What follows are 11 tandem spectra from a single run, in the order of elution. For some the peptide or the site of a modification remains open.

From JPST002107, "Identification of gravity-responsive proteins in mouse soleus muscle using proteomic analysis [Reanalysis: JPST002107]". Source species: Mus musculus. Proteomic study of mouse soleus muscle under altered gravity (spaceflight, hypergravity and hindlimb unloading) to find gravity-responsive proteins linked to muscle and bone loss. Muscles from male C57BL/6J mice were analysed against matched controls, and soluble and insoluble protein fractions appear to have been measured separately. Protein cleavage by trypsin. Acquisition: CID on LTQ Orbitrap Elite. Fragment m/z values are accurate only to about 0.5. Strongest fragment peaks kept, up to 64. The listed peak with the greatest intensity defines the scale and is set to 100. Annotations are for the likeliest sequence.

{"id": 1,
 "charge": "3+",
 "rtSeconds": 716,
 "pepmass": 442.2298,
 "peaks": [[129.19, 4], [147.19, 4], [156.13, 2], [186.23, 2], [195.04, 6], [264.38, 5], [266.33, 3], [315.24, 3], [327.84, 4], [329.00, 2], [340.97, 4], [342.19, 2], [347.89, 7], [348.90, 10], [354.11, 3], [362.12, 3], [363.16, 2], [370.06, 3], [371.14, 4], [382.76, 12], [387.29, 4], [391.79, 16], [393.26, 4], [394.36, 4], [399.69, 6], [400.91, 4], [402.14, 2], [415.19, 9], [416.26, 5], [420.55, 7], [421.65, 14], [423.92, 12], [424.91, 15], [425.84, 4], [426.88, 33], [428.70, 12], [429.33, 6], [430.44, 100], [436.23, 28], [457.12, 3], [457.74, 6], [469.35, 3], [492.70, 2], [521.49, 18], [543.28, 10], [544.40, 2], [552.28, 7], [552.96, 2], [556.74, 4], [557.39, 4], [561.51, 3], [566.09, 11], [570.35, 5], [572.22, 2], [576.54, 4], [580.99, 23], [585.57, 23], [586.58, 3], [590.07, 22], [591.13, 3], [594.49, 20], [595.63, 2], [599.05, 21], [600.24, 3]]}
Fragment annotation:
- y1+ +K, 147.19
- y3+ +KH[Carbamidomethyl], 469.35
- y6++ +PTD, 391.79
- y9++ +GYK, 566.09
- y10++ +G, 594.49
- b2+ +HG, 195.04
- b4+ +GY, 415.19
- b5+ +K, 543.28
- b8++ +PTD, 428.70
- b10++ +KH[Carbamidomethyl], 590.07
- y6-H2O++, 382.76
- b10-H2O++, 580.99
- precursor-H2O+++, 436.23
- b5+ isotope, 544.40
Sequence: HGGYKPTDKH[Carbamidomethyl]K, 0.45; alternatively HGGYKPTDK[Carbamidomethyl]HK, 0.20; alternatively HGGYK[Carbamidomethyl]PTDKHK, 0.05; alternatively anything else, 0.30

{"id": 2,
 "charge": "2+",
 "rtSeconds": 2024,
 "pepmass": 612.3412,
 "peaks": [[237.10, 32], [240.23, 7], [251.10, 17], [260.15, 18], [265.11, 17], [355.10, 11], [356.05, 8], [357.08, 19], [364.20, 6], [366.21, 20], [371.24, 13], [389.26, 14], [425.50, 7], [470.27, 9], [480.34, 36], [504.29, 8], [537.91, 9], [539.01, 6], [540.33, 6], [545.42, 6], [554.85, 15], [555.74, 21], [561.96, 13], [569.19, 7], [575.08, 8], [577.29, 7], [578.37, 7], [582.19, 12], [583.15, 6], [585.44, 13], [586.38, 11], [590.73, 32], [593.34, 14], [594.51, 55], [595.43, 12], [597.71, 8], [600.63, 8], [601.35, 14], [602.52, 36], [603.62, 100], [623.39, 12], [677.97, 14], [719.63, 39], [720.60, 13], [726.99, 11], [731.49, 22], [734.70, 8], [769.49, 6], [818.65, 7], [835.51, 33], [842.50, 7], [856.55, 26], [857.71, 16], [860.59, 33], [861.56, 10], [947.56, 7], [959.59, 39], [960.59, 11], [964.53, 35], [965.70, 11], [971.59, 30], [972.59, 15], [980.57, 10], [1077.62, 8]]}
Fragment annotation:
- y2+ +KI, 260.15
- y3+ +E, 389.26
- y4+ +D, 504.29
- y5+ +P, 601.35
- y7+ +PA, 769.49
- b5+, 623.39
- b7+ +PD, 835.51
- b8+ +E, 964.53
- y3-H2O+, 371.24
- b8-NH3+, 947.56
- precursor-H2O++, 603.62
- b8+ isotope, 965.70
Sequence: [Carbamidomethyl]-QRLPAPDEKI, 0.45; alternatively anything else, 0.55

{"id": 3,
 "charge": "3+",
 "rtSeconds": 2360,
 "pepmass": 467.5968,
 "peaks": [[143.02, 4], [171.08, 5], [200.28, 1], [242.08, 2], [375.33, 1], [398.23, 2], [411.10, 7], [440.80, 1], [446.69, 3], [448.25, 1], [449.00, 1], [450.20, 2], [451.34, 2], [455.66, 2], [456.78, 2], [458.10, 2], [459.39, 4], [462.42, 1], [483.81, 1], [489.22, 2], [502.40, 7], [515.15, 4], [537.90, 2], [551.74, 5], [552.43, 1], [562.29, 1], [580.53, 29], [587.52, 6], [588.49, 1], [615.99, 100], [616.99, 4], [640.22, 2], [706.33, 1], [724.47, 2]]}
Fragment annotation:
- y8++, 502.40
- y9++ +V, 551.74
- y10++ +G, 580.53
- y11++ +A, 615.99
- y11+++, 411.10
- b2+ +GL, 171.08
- b3+ +A, 242.08
- a2+, 143.02
Sequence: GLAGVENVSELK[Carbamidomethyl]K, 0.20; alternatively GLAGVE[Carbamidomethyl]NVSELKK, 0.10; alternatively GLAGVENVSE[Carbamidomethyl]LKK, 0.05; alternatively anything else, 0.65

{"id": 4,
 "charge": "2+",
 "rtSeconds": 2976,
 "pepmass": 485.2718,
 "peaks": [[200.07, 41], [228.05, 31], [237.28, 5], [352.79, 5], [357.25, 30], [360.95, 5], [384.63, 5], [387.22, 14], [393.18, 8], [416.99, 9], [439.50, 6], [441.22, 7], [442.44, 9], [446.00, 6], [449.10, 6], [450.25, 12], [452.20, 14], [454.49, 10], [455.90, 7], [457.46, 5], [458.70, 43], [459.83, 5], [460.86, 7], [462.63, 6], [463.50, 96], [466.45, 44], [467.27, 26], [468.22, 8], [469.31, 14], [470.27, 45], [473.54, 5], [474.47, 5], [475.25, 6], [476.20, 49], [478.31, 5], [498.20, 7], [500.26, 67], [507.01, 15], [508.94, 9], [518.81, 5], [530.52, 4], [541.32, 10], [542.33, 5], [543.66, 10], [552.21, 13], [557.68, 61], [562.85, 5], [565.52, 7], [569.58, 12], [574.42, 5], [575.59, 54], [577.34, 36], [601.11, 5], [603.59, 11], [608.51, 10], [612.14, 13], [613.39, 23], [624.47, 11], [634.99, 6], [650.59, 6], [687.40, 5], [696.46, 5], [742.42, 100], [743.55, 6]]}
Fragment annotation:
- y4+, 500.26
- y5+ +I, 613.39
- y6+ +E, 742.42
- b2+ +[Carbamidomethyl]-GI, 228.05
- b3+ +E, 357.25
- b4+ +I, 470.27
- b6+ +PE, 696.46
- b4-H2O+, 452.20
- a2+, 200.07
- precursor-H2O++, 476.20
- y6+ isotope, 743.55
Sequence: [Carbamidomethyl]-GIEIPEVR, 0.35; alternatively anything else, 0.65

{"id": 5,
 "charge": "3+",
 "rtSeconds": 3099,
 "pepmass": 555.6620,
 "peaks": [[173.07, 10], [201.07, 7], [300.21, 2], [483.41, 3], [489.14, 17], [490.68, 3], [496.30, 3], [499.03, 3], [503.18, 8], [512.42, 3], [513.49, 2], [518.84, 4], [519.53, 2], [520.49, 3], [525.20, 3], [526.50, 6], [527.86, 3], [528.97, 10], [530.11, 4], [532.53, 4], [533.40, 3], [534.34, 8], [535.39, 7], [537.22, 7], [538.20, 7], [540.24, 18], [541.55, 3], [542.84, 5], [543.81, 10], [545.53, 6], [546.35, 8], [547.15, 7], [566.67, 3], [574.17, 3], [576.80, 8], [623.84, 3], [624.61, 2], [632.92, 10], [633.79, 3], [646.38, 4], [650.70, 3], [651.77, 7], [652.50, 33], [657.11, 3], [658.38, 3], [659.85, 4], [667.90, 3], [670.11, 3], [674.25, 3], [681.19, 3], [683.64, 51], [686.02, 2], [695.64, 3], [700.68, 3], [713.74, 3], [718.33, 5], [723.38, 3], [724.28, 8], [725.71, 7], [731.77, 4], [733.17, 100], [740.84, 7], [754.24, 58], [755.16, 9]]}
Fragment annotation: -
Sequence: not identified

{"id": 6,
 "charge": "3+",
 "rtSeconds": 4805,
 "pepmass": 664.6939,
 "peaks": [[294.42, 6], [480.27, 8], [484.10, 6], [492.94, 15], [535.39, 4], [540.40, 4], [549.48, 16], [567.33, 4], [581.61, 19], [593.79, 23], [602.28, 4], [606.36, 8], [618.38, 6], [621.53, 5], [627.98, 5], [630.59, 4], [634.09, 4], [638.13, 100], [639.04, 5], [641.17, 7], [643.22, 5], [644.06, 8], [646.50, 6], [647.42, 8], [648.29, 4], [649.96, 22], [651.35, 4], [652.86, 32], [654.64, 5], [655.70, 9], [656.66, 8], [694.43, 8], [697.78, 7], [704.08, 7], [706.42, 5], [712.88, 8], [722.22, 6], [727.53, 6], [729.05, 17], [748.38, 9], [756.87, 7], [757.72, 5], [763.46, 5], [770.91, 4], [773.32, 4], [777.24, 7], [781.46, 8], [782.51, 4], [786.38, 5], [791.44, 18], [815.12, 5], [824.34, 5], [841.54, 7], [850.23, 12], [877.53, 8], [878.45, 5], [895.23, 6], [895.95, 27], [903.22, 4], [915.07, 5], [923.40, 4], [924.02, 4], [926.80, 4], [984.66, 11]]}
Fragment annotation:
- y4+, 480.27
- y6+ +LT, 694.43
- y7+ +S, 781.46
- b9+, 984.66
- b9++, 492.94
- b10++ +L, 549.48
- b11++ +N, 606.36
- b12++ +S, 649.96
- b13++ +L, 706.42
- b16++ +TGE, 850.23
- y7-H2O+, 763.46
- y8-H2O+, 877.53
- y7+ isotope, 782.51
Sequence: [Carbamidomethyl]-AVEKLSVEALNSLTGEFK, 0.35; alternatively AVEKLSVE[Carbamidomethyl]ALNSLTGEFK, 0.20; alternatively AVEK[Carbamidomethyl]LSVEALNSLTGEFK, 0.15; alternatively AVE[Carbamidomethyl]KLSVEALNSLTGEFK, 0.05; alternatively anything else, 0.25

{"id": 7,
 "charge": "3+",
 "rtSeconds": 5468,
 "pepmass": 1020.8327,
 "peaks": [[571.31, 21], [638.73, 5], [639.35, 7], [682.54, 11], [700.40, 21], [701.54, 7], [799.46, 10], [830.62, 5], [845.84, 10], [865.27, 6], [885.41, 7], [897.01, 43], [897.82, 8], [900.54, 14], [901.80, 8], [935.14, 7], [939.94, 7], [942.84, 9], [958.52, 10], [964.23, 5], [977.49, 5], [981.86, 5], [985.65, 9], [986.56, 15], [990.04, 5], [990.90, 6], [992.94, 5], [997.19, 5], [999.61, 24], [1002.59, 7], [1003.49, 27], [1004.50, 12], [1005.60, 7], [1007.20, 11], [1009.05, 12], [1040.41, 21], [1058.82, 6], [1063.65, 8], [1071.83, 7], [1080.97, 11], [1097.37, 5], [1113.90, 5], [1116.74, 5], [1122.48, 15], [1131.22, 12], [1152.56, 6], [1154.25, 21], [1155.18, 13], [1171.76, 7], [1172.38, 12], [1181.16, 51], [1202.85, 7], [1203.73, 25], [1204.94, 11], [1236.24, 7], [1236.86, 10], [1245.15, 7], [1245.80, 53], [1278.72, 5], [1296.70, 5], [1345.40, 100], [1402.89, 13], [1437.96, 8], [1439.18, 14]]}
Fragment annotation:
- y5+, 571.31
- y6+ +E, 700.40
- y7+ +V, 799.46
- y8+ +T, 900.54
- y9+ +Y, 1063.65
- y16++, 1002.59
- y18++ +DI, 1116.74
- b16++, 885.41
- b17++ +D, 942.84
- b18++ +L, 999.61
- b19++ +Y, 1080.97
- b21++ +TV, 1181.16
- b22++ +E, 1245.80
- b12-NH3+, 1203.73
- b21-H2O++, 1172.38
- b22-H2O++, 1236.86
- y6+ isotope, 701.54
Sequence: TASGVTQLADIYEKYQ[Deamidated]DLYTVEPNNAR, 0.60; alternatively TASGVTQ[Deamidated]LADIYEKYQDLYTVEPNNAR, 0.20; alternatively anything else, 0.20

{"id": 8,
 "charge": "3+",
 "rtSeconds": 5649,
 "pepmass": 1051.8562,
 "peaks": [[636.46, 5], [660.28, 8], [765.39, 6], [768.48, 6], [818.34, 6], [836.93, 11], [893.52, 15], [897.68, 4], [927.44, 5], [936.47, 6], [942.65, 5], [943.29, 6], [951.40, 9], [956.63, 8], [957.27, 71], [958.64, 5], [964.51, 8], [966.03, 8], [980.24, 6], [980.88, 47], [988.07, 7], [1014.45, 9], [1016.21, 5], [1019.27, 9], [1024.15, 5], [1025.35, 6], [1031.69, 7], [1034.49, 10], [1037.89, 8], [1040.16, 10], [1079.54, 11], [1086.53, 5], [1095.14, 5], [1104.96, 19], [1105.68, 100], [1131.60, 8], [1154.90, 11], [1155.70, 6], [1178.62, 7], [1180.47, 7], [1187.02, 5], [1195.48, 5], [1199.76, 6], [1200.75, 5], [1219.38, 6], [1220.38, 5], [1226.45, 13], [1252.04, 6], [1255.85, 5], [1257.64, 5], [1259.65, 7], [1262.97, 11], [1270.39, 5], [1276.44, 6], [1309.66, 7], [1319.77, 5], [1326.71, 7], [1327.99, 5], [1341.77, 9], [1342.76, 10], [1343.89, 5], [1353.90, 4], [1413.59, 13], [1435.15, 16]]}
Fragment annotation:
- y5+, 636.46
- y6+ +E, 765.39
- y8+ +GA, 893.52
- y9+ +A, 964.51
- y10+ +D, 1079.54
- y11+ +V, 1178.62
- y12+ +Y, 1341.77
- b17++, 988.07
- b18++ +V, 1037.89
- b19++ +D, 1095.14
- b11-NH3+, 1257.64
Sequence: QGEEFEQKIGQPTLLLYVDAGAETMTQR with an M+1 precursor, 0.60; alternatively anything else, 0.40

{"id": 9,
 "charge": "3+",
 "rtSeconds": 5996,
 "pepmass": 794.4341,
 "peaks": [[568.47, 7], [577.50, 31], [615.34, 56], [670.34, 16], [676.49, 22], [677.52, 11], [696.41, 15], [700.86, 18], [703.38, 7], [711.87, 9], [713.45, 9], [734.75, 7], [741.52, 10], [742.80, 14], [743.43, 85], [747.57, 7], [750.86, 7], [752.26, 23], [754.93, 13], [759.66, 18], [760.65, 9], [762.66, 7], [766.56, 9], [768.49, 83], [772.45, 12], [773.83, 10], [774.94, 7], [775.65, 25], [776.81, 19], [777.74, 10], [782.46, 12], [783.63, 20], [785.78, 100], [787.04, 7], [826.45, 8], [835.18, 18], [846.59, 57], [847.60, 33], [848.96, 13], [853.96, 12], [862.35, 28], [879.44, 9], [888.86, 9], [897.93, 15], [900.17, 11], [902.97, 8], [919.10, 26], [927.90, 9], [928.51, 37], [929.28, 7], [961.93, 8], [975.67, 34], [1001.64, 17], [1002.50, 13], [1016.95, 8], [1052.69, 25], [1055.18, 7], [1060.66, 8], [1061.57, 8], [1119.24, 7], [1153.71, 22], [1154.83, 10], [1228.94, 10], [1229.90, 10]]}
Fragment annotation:
- y5+, 577.50
- y6+ +V, 676.49
- y7+ +V, 775.65
- y8+ +A, 846.59
- y10+ +GI, 1016.95
- y12+ +PD, 1228.94
- y12++, 615.34
- y14++ +KQ[Deamidated], 743.43
- y17++ +EAL, 900.17
- y18++ +G, 928.51
- b7+, 783.63
- b10+ +LKQ[Deamidated], 1153.71
- b13++ +PDG, 711.87
- b14++ +I, 768.49
- b14-H2O++, 759.66
- y20++ or b20-H2O++, 1052.69
- y6+ isotope, 677.52
- y8+ isotope, 847.60
- b10+ isotope, 1154.83
Sequence: YNTFGEALKQ[Deamidated]PDGIAVVGIFLK, 0.60; alternatively YN[Deamidated]TFGEALKQPDGIAVVGIFLK, 0.15; alternatively anything else, 0.25

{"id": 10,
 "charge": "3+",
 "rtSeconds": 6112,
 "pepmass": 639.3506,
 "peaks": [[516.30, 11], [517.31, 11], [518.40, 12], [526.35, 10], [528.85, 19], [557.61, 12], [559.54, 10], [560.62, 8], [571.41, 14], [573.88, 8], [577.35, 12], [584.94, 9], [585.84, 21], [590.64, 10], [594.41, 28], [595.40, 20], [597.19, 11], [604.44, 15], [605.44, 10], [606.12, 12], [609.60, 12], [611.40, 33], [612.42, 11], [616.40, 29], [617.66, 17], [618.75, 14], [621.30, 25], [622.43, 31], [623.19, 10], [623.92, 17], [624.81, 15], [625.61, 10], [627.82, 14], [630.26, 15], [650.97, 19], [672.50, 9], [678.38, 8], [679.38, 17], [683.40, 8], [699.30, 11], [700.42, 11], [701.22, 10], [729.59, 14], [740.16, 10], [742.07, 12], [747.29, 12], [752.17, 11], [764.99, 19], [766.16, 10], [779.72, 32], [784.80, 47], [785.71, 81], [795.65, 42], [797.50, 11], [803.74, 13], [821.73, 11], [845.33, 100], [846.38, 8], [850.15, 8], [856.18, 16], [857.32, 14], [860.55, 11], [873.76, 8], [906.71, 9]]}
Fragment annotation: -
Sequence: no peptide assigned

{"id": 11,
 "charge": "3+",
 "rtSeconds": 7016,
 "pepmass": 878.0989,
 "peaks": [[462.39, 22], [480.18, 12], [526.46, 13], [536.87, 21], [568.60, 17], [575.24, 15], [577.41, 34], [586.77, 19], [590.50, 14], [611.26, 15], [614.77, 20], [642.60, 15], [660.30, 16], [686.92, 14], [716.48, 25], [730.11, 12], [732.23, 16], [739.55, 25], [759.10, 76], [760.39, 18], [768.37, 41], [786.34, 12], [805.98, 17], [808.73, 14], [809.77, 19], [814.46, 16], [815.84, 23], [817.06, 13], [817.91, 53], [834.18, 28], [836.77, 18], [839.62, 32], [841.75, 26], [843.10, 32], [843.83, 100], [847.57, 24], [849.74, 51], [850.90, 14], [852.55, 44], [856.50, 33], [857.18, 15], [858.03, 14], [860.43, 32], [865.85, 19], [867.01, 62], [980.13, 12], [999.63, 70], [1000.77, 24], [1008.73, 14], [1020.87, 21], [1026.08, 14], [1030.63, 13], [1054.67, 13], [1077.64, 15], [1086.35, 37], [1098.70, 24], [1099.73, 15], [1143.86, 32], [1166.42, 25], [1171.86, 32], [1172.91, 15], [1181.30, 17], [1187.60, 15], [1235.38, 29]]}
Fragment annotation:
- y4+, 462.39
- y7+ +TYL, 839.62
- y8+ +C[Carbamidomethyl], 999.63
- y9+ +V, 1098.70
- b8+, 856.50
- b10++ +DT, 536.87
- b11+ +V, 1171.86
- b11++, 586.77
- b12++ +F, 660.30
- b14++ +SE, 768.37
- b19++, 1086.35
- b20++ +D, 1143.86
- b10-H2O+, 1054.67
- b11-H2O++, 577.41
- b14-H2O++, 759.10
- y8+ isotope, 1000.77
- y9+ isotope, 1099.73
- b11+ isotope, 1172.91
Sequence: [Carbamidomethyl]-KVNAEGTVDTVFSEVC[Carbamidomethyl]TYLDSLK, 0.35; alternatively K[Carbamidomethyl]VNAEGTVDTVFSEVC[Carbamidomethyl]TYLDSLK, 0.20; alternatively KVNAE[Carbamidomethyl]GTVDTVFSEVC[Carbamidomethyl]TYLDSLK, 0.10; alternatively anything else, 0.35